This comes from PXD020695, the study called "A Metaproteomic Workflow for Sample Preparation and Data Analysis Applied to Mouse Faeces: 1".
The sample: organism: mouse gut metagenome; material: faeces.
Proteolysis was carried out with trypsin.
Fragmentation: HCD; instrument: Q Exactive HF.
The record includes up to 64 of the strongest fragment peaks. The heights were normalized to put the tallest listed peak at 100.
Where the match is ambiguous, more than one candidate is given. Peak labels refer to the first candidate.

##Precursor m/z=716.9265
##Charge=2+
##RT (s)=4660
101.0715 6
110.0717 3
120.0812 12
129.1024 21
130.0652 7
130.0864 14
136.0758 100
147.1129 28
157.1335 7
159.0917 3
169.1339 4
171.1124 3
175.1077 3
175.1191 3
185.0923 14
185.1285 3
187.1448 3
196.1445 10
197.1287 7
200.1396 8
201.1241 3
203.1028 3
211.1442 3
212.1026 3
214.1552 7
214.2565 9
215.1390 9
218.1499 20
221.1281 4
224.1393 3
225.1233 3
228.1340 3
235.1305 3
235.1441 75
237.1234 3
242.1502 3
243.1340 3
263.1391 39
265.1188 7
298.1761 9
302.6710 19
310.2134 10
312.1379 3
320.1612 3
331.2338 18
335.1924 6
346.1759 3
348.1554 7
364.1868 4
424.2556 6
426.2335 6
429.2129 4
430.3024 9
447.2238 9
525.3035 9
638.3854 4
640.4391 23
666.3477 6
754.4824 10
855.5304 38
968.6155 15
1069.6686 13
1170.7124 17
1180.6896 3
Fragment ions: 129.1024 -> y1-H2O | 130.0864 -> y1-NH3 | 136.0758 -> Imm-Y | 147.1129 -> y1 | 157.1335 -> internal IA-CO | 175.1077 -> internal TT-CO | 185.0923 -> internal TT-H2O | 185.1285 -> internal IA | 187.1448 -> internal TL-CO | 197.1287 -> internal TL-H2O | 200.1396 -> y2-H2O | 201.1241 -> y2-NH3 | 203.1028 -> internal TT | 211.1442 -> internal PL | 212.1026 -> internal NP | 215.1390 -> internal TL | 218.1499 -> y2 | 235.1441 -> a2 | 237.1234 -> internal YT-CO | 263.1391 -> b2 | 265.1188 -> internal YT | 310.2134 -> internal PLV | 331.2338 -> y3 | 346.1759 -> b3-H2O | 364.1868 -> b3 | 424.2556 -> internal NPLV | 426.2335 -> internal LTNP | 430.3024 -> y4 | 447.2238 -> b4-H2O | 640.4391 -> y6 | 754.4824 -> y7 | 855.5304 -> y8 | 968.6155 -> y9 | 1069.6686 -> y10 | 1170.7124 -> y11
Candidates, best first:
1. VYTTLTNPLVIAK [99%]
Error: +3.3 ppm; Matched intensity: 78%; Cleavages seen: 10 of 12; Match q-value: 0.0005; Neutral mass: 1431.838 Da; Order not shown by the fragments: V1-Y2, P8-L9